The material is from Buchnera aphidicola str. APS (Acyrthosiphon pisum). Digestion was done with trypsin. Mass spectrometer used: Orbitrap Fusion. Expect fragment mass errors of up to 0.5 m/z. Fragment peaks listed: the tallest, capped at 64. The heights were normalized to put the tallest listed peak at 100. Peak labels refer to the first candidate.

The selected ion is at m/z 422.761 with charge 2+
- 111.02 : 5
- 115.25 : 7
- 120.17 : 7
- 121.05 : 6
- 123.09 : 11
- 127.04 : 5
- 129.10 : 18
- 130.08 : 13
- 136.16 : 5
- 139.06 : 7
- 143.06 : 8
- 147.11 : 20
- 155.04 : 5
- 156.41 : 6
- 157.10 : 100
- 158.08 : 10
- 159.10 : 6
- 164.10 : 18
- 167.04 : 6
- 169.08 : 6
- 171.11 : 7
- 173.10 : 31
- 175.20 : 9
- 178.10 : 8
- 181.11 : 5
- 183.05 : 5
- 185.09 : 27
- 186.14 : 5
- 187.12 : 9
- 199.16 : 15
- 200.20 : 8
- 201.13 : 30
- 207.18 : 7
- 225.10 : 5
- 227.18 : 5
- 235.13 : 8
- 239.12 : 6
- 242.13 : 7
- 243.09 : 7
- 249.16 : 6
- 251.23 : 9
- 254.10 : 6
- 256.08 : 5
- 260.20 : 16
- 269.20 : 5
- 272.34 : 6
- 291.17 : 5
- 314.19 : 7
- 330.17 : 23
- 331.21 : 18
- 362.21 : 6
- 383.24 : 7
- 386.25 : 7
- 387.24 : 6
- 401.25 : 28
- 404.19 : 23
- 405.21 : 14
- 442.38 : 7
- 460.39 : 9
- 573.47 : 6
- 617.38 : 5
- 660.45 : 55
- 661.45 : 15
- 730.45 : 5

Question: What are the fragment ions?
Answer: {"y1-H2O": 129.10, "y1": 147.11, "a2": 157.10, "b2-H2O": 167.04, "b2": 185.09, "b3-H2O": 254.10, "y2": 260.20, "y3-NH3": 314.19, "y3": 331.21, "y4": 460.39, "y6": 660.45, "y6 M+1": 661.45}

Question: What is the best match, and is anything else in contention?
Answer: AISIEALK, almost certain, 99%

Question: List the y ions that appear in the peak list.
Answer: y1, y2, y3, y4 and y6.

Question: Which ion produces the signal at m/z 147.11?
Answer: m/z 147.11 represents y1, namely the last residue (K), charge 1+.